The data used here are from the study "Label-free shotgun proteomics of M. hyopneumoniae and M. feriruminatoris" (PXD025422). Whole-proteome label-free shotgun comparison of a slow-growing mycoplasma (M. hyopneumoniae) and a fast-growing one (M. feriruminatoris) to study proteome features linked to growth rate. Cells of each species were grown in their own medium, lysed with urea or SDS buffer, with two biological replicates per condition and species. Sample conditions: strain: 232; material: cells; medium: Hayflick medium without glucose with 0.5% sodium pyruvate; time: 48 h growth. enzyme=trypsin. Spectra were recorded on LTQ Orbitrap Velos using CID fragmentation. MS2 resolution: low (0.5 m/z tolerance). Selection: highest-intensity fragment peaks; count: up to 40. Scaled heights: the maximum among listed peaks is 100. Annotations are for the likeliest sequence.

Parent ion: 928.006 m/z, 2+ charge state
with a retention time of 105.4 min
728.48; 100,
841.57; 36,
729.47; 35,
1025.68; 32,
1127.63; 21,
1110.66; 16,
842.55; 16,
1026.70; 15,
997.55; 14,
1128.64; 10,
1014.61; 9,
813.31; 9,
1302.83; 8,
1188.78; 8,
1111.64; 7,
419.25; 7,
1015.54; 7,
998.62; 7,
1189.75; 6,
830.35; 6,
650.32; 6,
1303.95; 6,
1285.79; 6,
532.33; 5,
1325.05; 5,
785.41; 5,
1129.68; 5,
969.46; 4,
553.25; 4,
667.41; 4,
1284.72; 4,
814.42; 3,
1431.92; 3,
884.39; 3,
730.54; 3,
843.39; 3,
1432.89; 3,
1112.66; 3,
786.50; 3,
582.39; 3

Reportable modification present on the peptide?
No, none to report.

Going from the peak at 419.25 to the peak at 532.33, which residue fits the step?
The peaks are 113.08 apart, matching leucine or isoleucine (L/I) with residue mass 113.08.

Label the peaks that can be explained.
419.25 [y4], 532.33 [y5], 553.25 [b4], 650.32 [b5-NH3], 667.41 [b5], 728.48 [y7], 729.47 [y7 M+1], 813.31 [b6-NH3], 814.42 [b6-NH3 M+1], 830.35 [b6], 841.57 [y8], 842.55 [y8 M+1], 997.55 [b8-NH3], 998.62 [b8-NH3 M+1], 1014.61 [b8], 1015.54 [b8 M+1], 1025.68 [y10], 1026.70 [y10 M+1], 1110.66 [b9-NH3], 1111.64 [b9-NH3 M+1], 1127.63 [b9], 1128.64 [b9 M+1], 1188.78 [y11], 1189.75 [y11 M+1], 1284.72 [y12-H2O], 1285.79 [y12-NH3], 1302.83 [y12], 1303.95 [y12 M+1], 1431.92 [y13], 1432.89 [y13 M+1]

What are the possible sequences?
1) YFLENYLAIPVISGQK	very strong